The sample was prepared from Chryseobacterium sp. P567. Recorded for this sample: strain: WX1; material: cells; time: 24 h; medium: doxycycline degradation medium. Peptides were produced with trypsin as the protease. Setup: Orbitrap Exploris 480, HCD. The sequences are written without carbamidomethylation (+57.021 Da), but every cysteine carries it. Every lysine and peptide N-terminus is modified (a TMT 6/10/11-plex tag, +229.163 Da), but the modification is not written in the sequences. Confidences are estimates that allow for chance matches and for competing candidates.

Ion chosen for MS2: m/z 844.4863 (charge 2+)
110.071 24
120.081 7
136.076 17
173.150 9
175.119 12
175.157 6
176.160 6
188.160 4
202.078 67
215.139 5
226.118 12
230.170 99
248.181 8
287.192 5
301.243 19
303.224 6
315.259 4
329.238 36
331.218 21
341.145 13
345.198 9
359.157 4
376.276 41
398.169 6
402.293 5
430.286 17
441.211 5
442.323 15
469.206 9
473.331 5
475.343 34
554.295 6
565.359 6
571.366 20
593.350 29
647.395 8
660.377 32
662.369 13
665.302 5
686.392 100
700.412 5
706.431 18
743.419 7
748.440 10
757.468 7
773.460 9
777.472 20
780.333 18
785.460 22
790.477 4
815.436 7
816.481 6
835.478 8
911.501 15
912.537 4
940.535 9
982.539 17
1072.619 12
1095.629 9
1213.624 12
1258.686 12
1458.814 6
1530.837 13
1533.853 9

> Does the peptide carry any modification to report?
No, nothing to report.

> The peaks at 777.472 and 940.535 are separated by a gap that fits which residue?
They sit 163.063 apart, and that matches tyrosine (Y) (residue mass 163.063).

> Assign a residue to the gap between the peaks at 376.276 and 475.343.
Between the peaks lies a gap of 99.067, matching valine (V), for which the residue mass is 99.068.

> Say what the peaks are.
mz,ion
136.076,imm(Y)
230.170,tag ion
303.224,a(1)
331.218,b(1)
376.276,y(1)
402.293,a(2)
430.286,b(2)
475.343,y(2)
565.359,a(3)
593.350,b(3)
647.395,y(4)
706.431,b(4)
748.440,y(5)
777.472,b(5)
835.478,prec-H2O(2+)
911.501,y(6)
912.537,a(6)
940.535,b(6)
982.539,y(7)
1095.629,y(8)
1213.624,b(9)
1258.686,y(9)

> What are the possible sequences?
TVYLAYTGDVK
ID confidence: secure, 99%
Other possibilities: n/a

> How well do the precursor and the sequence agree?
The calculated m/z comes out at 844.4872, for an error of -1.0 ppm.